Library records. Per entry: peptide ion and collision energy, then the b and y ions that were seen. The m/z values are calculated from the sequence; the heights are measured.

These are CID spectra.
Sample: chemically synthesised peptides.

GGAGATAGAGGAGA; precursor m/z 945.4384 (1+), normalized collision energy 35
332.156 , 2 [y5]
486.231 , 7 [b7]
543.252 , 12 [b8]
614.289 , 38 [b9]
632.300 , 17 [y9]
671.311 , 19 [b10]
703.337 , 10 [y10]
728.332 , 17 [b11]
760.358 , 14 [y11]
799.369 , 100 [b12]
856.391 , 48 [b13]

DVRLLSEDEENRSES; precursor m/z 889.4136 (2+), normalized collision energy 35
592.269 , 6 [y5]
597.372 , 1 [b5]
721.311 , 4 [y6]
728.855 , 3 [b12++]
772.371 , 1 [b13++]
782.366 , 3 [y13++]
813.446 , 9 [b7]
831.900 , 100 [y14++]
836.892 , 11 [b14++]
850.354 , 18 [y7]
928.473 , 15 [b8]
965.381 , 4 [y8]
1057.516 , 3 [b9]
1181.455 , 3 [y10]
1186.559 , 5 [b10]
1294.539 , 1 [y11]
1407.623 , 2 [y12]

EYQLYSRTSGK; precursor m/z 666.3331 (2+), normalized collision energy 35
204.134 , 3 [y2]
291.166 , 6 [y3]
293.113 , 6 [b2]
392.214 , 8 [y4]
421.172 , 19 [b3]
456.251 , 6 [y8++]
520.280 , 22 [y9++]
521.254 , 8 [b8++]
534.256 , 8 [b4]
548.315 , 14 [y5]
601.812 , 28 [y10++]
635.347 , 67 [y6]
697.319 , 3 [b5]
798.410 , 100 [y7]
911.495 , 67 [y8]
940.452 , 8 [b7]
1039.553 , 17 [y9]
1041.500 , 8 [b8]
1128.532 , 14 [b9]
1185.553 , 11 [b10]

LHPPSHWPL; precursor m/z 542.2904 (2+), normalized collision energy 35
223.132 , 5 [b4++]
229.155 , 13 [y2]
251.150 , 53 [b2]
415.234 , 7 [y3]
417.219 , 6 [y7++]
428.217 , 3 [b7++]
476.743 , 25 [b8++]
485.748 , 7 [y8++]
669.347 , 21 [b6]
736.378 , 2 [y6]
833.430 , 100 [y7]
855.426 , 20 [b7]

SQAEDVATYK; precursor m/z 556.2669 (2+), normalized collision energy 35
216.098 , 28 [b2]
287.135 , 9 [b3]
310.176 , 4 [y2]
411.224 , 9 [y3]
416.178 , 4 [b4]
482.261 , 9 [y4]
512.751 , 4 [y9++]
531.205 , 3 [b5]
581.329 , 5 [y5]
630.273 , 3 [b6]
696.356 , 12 [y6]
701.310 , 4 [b7]
802.358 , 3 [b8]
825.399 , 24 [y7]
896.436 , 100 [y8]
965.421 , 1 [b9]

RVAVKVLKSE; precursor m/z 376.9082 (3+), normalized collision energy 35
148.060 , 6 [y1]
213.645 , 4 [b4++]
235.092 , 11 [y2]
256.177 , 2 [b2]
277.692 , 3 [b5++]
288.174 , 47 [y5++]
327.214 , 66 [b3]
352.221 , 23 [y6++]
363.187 , 23 [y3]
383.769 , 7 [b7++]
426.282 , 100 [b4]
447.816 , 50 [b8++]
476.271 , 86 [y4]
486.808 , 2 [y9++]
491.332 , 13 [b9++]
554.377 , 67 [b5]
575.340 , 68 [y5]
653.446 , 3 [b6]
703.435 , 5 [y6]
766.530 , 6 [b7]